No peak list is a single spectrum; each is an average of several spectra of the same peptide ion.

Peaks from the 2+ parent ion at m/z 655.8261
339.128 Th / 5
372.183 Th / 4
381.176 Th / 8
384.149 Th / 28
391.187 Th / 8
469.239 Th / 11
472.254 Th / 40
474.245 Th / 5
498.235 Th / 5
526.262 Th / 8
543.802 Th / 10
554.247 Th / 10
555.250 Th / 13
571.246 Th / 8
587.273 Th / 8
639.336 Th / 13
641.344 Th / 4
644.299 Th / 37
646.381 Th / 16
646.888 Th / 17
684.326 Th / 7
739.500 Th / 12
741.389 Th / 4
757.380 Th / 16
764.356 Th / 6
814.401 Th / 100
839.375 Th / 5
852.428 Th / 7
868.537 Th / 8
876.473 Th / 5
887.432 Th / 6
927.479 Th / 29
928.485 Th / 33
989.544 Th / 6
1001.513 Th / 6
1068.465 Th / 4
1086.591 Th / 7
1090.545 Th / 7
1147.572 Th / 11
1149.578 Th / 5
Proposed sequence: YGYLGIGDPMPK 99%
Modified residues: none; Monoisotopic mass: 1309.6377 Da; Explained intensity: 63%; Cleavages seen: 8 of 11; Residues the ladder does not order: P9-K12
Ions assigned: y8 at 814.40, y4 at 472.25, y6 at 644.30, y9 13C at 928.49, y9 at 927.48, b3 at 384.15, y7 at 757.38, y11 at 1147.57, b5 at 554.25, int(GYLG) at 391.19, a5 at 526.26, y5 at 587.27, y10 at 1090.55, b8 at 839.38

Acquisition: The material is from Zea mays. Peptide fragmentation: CID.